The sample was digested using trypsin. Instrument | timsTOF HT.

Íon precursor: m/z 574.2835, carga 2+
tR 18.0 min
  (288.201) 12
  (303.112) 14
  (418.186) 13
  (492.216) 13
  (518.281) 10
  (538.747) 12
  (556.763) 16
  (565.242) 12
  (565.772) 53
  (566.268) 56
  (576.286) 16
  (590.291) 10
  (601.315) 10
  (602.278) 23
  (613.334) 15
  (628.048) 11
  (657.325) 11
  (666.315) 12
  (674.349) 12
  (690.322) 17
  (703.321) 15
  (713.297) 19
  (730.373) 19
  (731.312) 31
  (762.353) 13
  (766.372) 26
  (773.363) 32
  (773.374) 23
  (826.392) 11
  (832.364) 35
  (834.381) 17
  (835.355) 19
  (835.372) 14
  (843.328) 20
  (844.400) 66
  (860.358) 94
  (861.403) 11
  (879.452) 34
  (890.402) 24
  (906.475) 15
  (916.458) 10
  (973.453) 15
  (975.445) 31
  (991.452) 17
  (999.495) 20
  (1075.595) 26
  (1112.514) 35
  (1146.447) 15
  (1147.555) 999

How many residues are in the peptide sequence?
A total of 9 residues.

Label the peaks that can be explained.
p: 1147.555
b(7): 860.358
p-17^2+i: 566.268
p-17^2: 565.772
a(7): 832.364
b(6): 731.312
y(7): 890.402
b(5): 602.278
b(7)-17: 843.328
b(6)-18: 713.297
y(6): 730.373
y(8): 991.452
a(6): 703.321
b(8): 973.453
b(3): 418.186
y(2): 288.201

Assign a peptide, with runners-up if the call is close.
RTC(cam)PSEELR [99%]

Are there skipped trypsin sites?
Number missed: 1, directly after R1.

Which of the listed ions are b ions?
b3, b5, b6, b7 and b8.

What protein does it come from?
Zinc metalloprotease (D1632_04510, A0A3M7LD45), residues 42 to 50 (other genes whose proteins hold it: 1).